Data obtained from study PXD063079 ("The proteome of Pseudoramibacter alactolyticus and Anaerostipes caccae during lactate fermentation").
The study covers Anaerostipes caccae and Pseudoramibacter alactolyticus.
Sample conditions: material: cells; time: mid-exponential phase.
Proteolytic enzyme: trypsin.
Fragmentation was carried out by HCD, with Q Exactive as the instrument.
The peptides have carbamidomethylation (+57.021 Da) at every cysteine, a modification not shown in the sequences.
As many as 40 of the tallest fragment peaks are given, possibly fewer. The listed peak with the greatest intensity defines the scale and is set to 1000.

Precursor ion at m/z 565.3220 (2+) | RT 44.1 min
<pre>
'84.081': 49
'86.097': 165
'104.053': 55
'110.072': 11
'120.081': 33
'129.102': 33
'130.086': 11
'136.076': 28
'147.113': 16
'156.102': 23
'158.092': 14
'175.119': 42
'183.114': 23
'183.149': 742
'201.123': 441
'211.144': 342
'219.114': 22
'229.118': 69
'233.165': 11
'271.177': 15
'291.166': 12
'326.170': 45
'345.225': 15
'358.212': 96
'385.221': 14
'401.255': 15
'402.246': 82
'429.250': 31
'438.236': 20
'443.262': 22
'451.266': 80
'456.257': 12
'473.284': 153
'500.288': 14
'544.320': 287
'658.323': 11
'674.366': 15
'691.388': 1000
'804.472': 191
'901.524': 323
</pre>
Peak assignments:
| m/z | ion |
|---|---|
| 175.12 | y1 |
| 345.23 | y3 |
| 402.25 | y4 |
| 473.28 | y5 |
| 544.32 | y6 |
| 691.39 | y7 |
| 804.47 | y8 |
| 901.52 | y9 |
| 451.27 | y9++ |
| 229.12 | b2 |
| 326.17 | b3 |
| 158.09 | y1-NH3 |
| 271.18 | y2-NH3 |
| 385.22 | y4-NH3 |
| 456.26 | y5-NH3 |
| 674.37 | y7-NH3 |
| 201.12 | a2 |
| 183.15 | IP-CO internal |
| 211.14 | IP internal |
| 219.11 | FA internal |
| 358.21 | PIF internal |
| 429.25 | PIFA internal |
| 500.29 | PIFAA internal |
| 86.10 | imm(L/I) |
| 120.08 | imm(F) |
Suggested sequence: DIPIFAAGGIR 99%
Chemical formula: C52H84N14O14 | Explained intensity: 93% | Protein match: Probable nitronate monooxygenase (HMP0721_1893, E6MIQ8) | Residues: 208-218 | Species: Pseudoramibacter alactolyticus | Precursor neutral mass: 1128.629 Da | Order not shown by the fragments: D1-I2, G9-I10